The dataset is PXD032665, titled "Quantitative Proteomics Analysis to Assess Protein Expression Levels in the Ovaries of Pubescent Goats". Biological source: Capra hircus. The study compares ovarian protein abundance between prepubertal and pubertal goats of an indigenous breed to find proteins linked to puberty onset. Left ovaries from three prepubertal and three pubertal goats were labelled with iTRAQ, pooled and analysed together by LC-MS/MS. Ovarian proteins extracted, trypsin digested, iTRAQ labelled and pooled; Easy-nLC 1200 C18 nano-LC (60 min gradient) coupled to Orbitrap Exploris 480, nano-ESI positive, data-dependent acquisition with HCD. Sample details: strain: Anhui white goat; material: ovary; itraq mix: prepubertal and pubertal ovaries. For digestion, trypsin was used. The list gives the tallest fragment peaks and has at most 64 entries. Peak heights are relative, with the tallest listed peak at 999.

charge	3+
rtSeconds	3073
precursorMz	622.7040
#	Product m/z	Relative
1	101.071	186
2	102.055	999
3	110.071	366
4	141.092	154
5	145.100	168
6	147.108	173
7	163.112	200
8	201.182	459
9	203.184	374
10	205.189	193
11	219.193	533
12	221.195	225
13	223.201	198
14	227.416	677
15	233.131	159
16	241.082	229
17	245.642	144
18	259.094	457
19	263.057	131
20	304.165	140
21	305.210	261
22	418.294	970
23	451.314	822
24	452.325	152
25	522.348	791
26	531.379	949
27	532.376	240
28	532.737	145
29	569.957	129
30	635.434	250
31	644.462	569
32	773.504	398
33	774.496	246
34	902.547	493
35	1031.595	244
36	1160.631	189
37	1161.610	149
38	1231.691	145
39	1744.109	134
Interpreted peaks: {"451.314": "y1", "522.348": "y2", "635.434": "y3", "418.294": "b1", "531.379": "b2", "644.462": "b3", "773.504": "b4", "902.547": "b5", "1031.595": "b6", "1160.631": "b7", "1231.691": "b8", "241.082": "EE-H2O internal", "259.094": "EE internal", "102.055": "E immonium", "305.210": "whole tag"}
Potential peptides:
1) [iTRAQ8plex]-LLLEEEEALAK[iTRAQ8plex] (99%)
Mass error: -3.7 ppm
Matched intensity: 58%
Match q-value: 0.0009
Observed mass: 1865.090 Da